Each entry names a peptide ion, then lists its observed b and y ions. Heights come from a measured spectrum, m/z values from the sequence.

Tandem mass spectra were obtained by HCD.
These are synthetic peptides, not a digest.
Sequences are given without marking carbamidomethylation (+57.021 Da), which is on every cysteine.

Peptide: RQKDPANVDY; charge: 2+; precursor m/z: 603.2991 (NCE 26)
moz:182.081 | intensity:4 | annotation:y1
moz:285.167 | intensity:2 | annotation:b2
moz:297.108 | intensity:9 | annotation:y2
moz:348.693 | intensity:3 | annotation:b6^2
moz:396.177 | intensity:4 | annotation:y3
moz:405.714 | intensity:10 | annotation:b7^2
moz:413.262 | intensity:4 | annotation:b3
moz:455.249 | intensity:48 | annotation:b8^2
moz:510.219 | intensity:2 | annotation:y4
moz:512.762 | intensity:100 | annotation:b9^2
moz:528.289 | intensity:22 | annotation:b4
moz:678.309 | intensity:13 | annotation:y6
moz:696.379 | intensity:10 | annotation:b6
moz:810.422 | intensity:12 | annotation:b7
moz:909.490 | intensity:6 | annotation:b8
moz:1024.517 | intensity:1 | annotation:b9

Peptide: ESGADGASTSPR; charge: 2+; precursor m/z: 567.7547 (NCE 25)
moz:175.119 | intensity:6 | annotation:y1
moz:217.082 | intensity:8 | annotation:b2
moz:272.172 | intensity:21 | annotation:y2
moz:274.103 | intensity:6 | annotation:b3
moz:345.140 | intensity:5 | annotation:b4
moz:359.204 | intensity:27 | annotation:y3
moz:460.167 | intensity:7 | annotation:b5
moz:460.251 | intensity:27 | annotation:y4
moz:503.233 | intensity:8 | annotation:y11^2
moz:547.283 | intensity:100 | annotation:y5
moz:618.321 | intensity:29 | annotation:y6
moz:675.342 | intensity:95 | annotation:y7
moz:790.369 | intensity:63 | annotation:y8
moz:918.428 | intensity:35 | annotation:y10

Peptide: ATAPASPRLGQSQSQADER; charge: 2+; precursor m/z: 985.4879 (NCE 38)
moz:173.092 | intensity:3 | annotation:b2
moz:175.119 | intensity:27 | annotation:y1
moz:304.162 | intensity:100 | annotation:y2
moz:341.182 | intensity:2 | annotation:b4
moz:419.188 | intensity:3 | annotation:y3
moz:490.226 | intensity:3 | annotation:y4
moz:618.284 | intensity:2 | annotation:y5
moz:705.316 | intensity:5 | annotation:y6
moz:736.366 | intensity:5 | annotation:y13^2
moz:752.405 | intensity:3 | annotation:b8
moz:779.882 | intensity:2 | annotation:y14^2
moz:833.375 | intensity:2 | annotation:y7
moz:863.927 | intensity:7 | annotation:y16^2
moz:899.446 | intensity:2 | annotation:y17^2
moz:920.407 | intensity:5 | annotation:y8
moz:1050.569 | intensity:2 | annotation:b11
moz:1105.487 | intensity:12 | annotation:y10
moz:1218.571 | intensity:8 | annotation:y11
moz:1265.660 | intensity:1 | annotation:b13
moz:1551.787 | intensity:1 | annotation:b16
moz:1666.814 | intensity:19 | annotation:b17
moz:1795.857 | intensity:1 | annotation:b18

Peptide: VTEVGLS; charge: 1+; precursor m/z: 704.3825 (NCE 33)
moz:201.123 | intensity:63 | annotation:b2
moz:219.134 | intensity:15 | annotation:y2
moz:276.155 | intensity:6 | annotation:y3
moz:330.166 | intensity:100 | annotation:b3
moz:375.224 | intensity:17 | annotation:y4
moz:429.234 | intensity:10 | annotation:b4
moz:486.256 | intensity:23 | annotation:b5
moz:599.340 | intensity:6 | annotation:b6

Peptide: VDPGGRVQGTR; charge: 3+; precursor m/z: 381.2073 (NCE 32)
moz:175.119 | intensity:6 | annotation:y1
moz:215.103 | intensity:7 | annotation:b2
moz:333.188 | intensity:3 | annotation:y3
moz:387.222 | intensity:6 | annotation:y7^2
moz:415.733 | intensity:91 | annotation:y8^2
moz:461.247 | intensity:4 | annotation:y4
moz:464.260 | intensity:100 | annotation:y9^2
moz:521.773 | intensity:1 | annotation:y10^2
moz:560.315 | intensity:4 | annotation:y5

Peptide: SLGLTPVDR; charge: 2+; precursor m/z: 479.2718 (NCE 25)
moz:175.119 | intensity:3 | annotation:y1
moz:201.123 | intensity:30 | annotation:b2
moz:243.637 | intensity:1 | annotation:y4^2
moz:258.145 | intensity:24 | annotation:b3
moz:294.161 | intensity:2 | annotation:y5^2
moz:371.229 | intensity:7 | annotation:b4
moz:435.756 | intensity:1 | annotation:y8^2
moz:472.277 | intensity:6 | annotation:b5
moz:486.267 | intensity:42 | annotation:y4
moz:587.315 | intensity:47 | annotation:y5
moz:700.399 | intensity:8 | annotation:y6
moz:757.420 | intensity:100 | annotation:y7

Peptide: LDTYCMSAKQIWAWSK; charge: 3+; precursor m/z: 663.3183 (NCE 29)
moz:147.113 | intensity:16 | annotation:y1
moz:229.118 | intensity:58 | annotation:b2
moz:234.145 | intensity:38 | annotation:y2
moz:330.166 | intensity:12 | annotation:b3
moz:420.224 | intensity:24 | annotation:y3
moz:491.261 | intensity:28 | annotation:y4
moz:523.793 | intensity:3 | annotation:y8^2
moz:602.827 | intensity:10 | annotation:y10^2
moz:668.348 | intensity:18 | annotation:y11^2
moz:677.341 | intensity:49 | annotation:y5
moz:748.363 | intensity:63 | annotation:y12^2
moz:790.425 | intensity:16 | annotation:y6
moz:829.895 | intensity:41 | annotation:y13^2
moz:880.418 | intensity:100 | annotation:y14^2
moz:918.483 | intensity:17 | annotation:y7
moz:937.932 | intensity:68 | annotation:y15^2
moz:1046.578 | intensity:6 | annotation:y8
moz:1117.615 | intensity:5 | annotation:y9
moz:1204.647 | intensity:16 | annotation:y10
moz:1335.688 | intensity:4 | annotation:y11

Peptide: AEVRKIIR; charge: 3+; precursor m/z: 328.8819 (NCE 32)
moz:175.119 | intensity:42 | annotation:y1
moz:201.087 | intensity:7 | annotation:b2
moz:288.203 | intensity:20 | annotation:y2
moz:343.245 | intensity:10 | annotation:y5^2
moz:392.779 | intensity:100 | annotation:y6^2
moz:401.287 | intensity:19 | annotation:y3
moz:457.301 | intensity:74 | annotation:y7^2
moz:529.382 | intensity:28 | annotation:y4
moz:584.352 | intensity:3 | annotation:b5

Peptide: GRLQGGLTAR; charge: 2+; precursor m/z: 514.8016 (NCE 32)
moz:175.119 | intensity:100 | annotation:y1
moz:214.130 | intensity:22 | annotation:b2
moz:246.156 | intensity:9 | annotation:y2
moz:327.214 | intensity:7 | annotation:b3
moz:347.204 | intensity:9 | annotation:y3
moz:392.227 | intensity:10 | annotation:b8^2
moz:408.240 | intensity:6 | annotation:y8^2
moz:455.272 | intensity:7 | annotation:b4
moz:460.288 | intensity:5 | annotation:y4
moz:486.291 | intensity:5 | annotation:y9^2
moz:517.309 | intensity:18 | annotation:y5
moz:569.315 | intensity:14 | annotation:b6
moz:574.331 | intensity:79 | annotation:y6
moz:682.399 | intensity:38 | annotation:b7
moz:702.389 | intensity:52 | annotation:y7
moz:783.447 | intensity:32 | annotation:b8
moz:815.473 | intensity:64 | annotation:y8
moz:854.484 | intensity:39 | annotation:b9